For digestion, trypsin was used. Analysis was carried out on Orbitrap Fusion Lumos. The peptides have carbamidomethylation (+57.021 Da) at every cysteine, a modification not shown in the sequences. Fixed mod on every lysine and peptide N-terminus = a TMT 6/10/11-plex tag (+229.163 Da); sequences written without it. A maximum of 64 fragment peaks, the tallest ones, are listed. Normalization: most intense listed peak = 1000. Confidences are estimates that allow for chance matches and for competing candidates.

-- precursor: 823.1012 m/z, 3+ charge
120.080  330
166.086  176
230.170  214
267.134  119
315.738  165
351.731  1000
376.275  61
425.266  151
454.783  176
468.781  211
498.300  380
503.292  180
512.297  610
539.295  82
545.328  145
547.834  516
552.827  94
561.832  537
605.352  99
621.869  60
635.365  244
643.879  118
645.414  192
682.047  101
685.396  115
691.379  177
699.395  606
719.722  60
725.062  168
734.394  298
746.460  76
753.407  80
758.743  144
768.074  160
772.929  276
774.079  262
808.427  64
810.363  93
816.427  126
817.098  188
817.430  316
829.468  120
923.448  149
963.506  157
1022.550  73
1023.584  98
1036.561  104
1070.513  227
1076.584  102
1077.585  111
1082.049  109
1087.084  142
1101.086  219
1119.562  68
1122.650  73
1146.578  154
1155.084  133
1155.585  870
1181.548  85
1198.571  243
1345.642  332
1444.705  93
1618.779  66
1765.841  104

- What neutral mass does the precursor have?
  It is 2466.282 Da, since (m/z − 1.00728) × 3 gives that value.

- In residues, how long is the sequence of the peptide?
  Residue count: 16.

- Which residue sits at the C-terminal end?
  Phenylalanine, i.e. F.

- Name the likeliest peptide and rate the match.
  1. KDFSSVFQFLREEETF (confident, 99%)

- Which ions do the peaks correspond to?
  m/z 351.731: b2^2
m/z 512.297: b5^2
m/z 699.395: b8^2
m/z 561.832: b6^2
m/z 1345.642: y10
m/z 120.080: Imm-F
m/z 817.430: p-NH3^3
m/z 772.929: b9^2
m/z 635.365: b7^2
m/z 1198.571: y9
m/z 1070.513: y8
m/z 1101.086: b14^2
m/z 230.170: whole tag
m/z 468.781: b4^2
m/z 817.098: p-H2O^3
m/z 503.292: b5-H2O^2
m/z 166.086: y1
m/z 425.266: b3^2
m/z 923.448: y7
m/z 829.468: b10^2
m/z 267.134: y2
m/z 1036.561: b13^2
m/z 1765.841: y14
m/z 1023.584: b5
m/z 552.827: b6-H2O^2
m/z 1444.705: y11
m/z 810.363: y6
m/z 1181.548: y9-NH3
m/z 1122.650: b6
m/z 1618.779: y13

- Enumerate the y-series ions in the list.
  y1, y2, y6, y7, y8, y9, y10, y11, y13 and y14.

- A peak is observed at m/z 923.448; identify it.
  m/z 923.448 is assigned as y7, that is, the last 7 residues (LREEETF), charge 1+.